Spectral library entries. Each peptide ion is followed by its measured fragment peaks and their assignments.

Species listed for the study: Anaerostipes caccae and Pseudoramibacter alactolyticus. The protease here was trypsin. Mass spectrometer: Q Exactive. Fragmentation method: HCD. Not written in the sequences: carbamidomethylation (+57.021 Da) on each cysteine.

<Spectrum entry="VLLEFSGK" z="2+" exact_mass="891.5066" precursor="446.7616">
<mass>793.44 680.36 567.27 438.24 361.03 360.03 359.03 343.01 342.02 334.19 291.17 260.14 258.15 243.13 215.14 213.16 204.13 201.12 197.13 186.12 185.16 174.06 169.13 169.09 157.13 149.05 149.02 147.11 147.10 146.06 143.12 136.08 133.09 133.06 132.08 130.09 129.10 129.07 120.08 119.08 117.07 116.08 115.09 114.07 110.07 103.09 103.08 102.06 101.11 101.07 89.06 88.04 87.06 86.10 86.09 85.08 84.08 84.04 76.04 75.06 74.06 73.05 72.08 70.07</mass>
<RelativeIntensity>0.069 0.279 0.100 0.173 0.135 0.086 0.049 0.125 0.074 0.041 0.114 0.044 0.049 0.089 0.075 0.146 0.076 0.079 0.043 0.054 0.480 0.043 0.051 0.043 0.054 0.081 0.052 0.138 0.065 0.038 0.039 0.091 0.188 0.046 0.039 0.112 0.280 0.052 0.105 0.111 0.147 0.046 0.058 0.042 0.187 0.047 0.173 0.084 0.041 0.159 0.135 0.042 0.040 1.000 0.049 0.075 0.286 0.096 0.080 0.116 0.192 0.125 0.762 0.291</RelativeIntensity>
<ion>"y7" "y6" "y5" "y4" "" "" "" "" "" "" "y3" "" "" "internal LE" "internal LE-CO" "b2" "y2" "" "" "y2-H2O" "a2" "" "" "" "" "" "" "y1" "" "" "" "" "" "" "" "y1-NH3" "y1-H2O" "" "F immonium" "" "" "" "" "" "" "" "" "E immonium" "K immonium" "" "" "" "" "L/I immonium" "" "" "K-NH3 immonium" "E-H2O immonium" "" "" "" "" "V immonium" ""</ion>
</Spectrum>
Reliability: 0.99